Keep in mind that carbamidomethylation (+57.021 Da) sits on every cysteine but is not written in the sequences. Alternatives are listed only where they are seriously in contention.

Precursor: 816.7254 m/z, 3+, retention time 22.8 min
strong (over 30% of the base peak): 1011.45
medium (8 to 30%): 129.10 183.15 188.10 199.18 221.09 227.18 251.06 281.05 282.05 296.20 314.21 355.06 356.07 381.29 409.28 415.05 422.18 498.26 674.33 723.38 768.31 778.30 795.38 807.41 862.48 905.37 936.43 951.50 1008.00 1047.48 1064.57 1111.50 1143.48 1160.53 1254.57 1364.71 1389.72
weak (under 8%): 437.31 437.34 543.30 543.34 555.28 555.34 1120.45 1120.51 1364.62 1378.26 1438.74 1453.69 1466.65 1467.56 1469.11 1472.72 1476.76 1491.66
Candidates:
1) LLSIPLSAEGPSYGSAHQMSSCR | 90%
Formula: C103H166N30O35S2
Explained intensity: 35%
Backbone bonds with an ion: 7 of 22
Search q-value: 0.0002
Measured neutral mass: 2447.154 Da
Matched peaks:
- a2, 199.18
- b2, 227.18
- b3-H2O, 296.20
- b3, 314.21
- b4-H2O, 409.28
- y3, 422.18
- y6, 768.31
- y7, 905.37
- y19(2+), 1011.45
- y21(2+), 1111.50
- y10, 1120.45

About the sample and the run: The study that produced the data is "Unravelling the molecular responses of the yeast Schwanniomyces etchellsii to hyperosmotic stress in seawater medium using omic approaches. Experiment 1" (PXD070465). Conditions of this sample: organism: Schwanniomyces etchellsii; strain: CECT 11406; material: yeast cells. The proteins underwent trypsin digestion. Spectrometer: TripleTOF 6600+.